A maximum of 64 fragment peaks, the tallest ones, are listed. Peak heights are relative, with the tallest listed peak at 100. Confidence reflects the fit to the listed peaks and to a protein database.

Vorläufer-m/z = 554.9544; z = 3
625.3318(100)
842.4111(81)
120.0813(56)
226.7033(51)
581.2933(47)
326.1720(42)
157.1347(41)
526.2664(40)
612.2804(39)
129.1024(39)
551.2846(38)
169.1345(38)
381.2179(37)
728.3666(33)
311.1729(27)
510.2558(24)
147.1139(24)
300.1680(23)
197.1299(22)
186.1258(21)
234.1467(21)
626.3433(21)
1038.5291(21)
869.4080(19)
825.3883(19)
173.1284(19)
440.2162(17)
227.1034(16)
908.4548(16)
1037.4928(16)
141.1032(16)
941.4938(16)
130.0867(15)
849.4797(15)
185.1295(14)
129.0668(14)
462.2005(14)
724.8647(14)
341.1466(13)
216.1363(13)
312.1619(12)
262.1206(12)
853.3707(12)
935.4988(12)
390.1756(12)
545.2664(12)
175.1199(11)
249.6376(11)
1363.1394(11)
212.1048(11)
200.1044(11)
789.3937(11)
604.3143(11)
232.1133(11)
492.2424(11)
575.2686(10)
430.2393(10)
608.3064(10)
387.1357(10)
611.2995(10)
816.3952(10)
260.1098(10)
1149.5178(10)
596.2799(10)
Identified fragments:
y1: 147.1139
y2: 234.1467
y3: 381.2179
y4: 510.2558
y5: 581.2933
y6: 728.3666
y7: 842.4111
y8: 941.4938
y9: 1038.5291
b1: 186.1258
b2: 300.1680
b4: 526.2664
b5: 625.3318
b8: 935.4988
y1-H2O: 129.1024
y1-NH3: 130.0867
y2-H2O: 216.1363
y4-H2O: 492.2424
y7-NH3: 825.3883
b5-NH3: 608.3064
VP-CO internal: 169.1345
VP internal: 197.1299
NP internal: 212.1048
PE internal: 227.1034
NF internal: 262.1206
PVN internal: 311.1729
PEV internal: 326.1720
NPE internal: 341.1466
NPEV internal: 440.2162
NFAE internal: 462.2005
imm F: 120.0813
Peptide matches:
- (cam)-KNPEVPVNFAEFSK (0.80)
- K(cam)NPEVPVNFAEFSK (0.10)
The peaks do not settle the modification site.
Observed mass: 1661.841 Da

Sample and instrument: Organism(s): Homo sapiens. Sample details: strain: HEK293T; material: nuclear extract; extract: pull-down with biotinylated G4-containing core promoter DNA; treatment: vehicle (DMSO). Proteins were subjected to digestion with trypsin. Spectra from Orbitrap Exploris 480, fragmentation method HCD.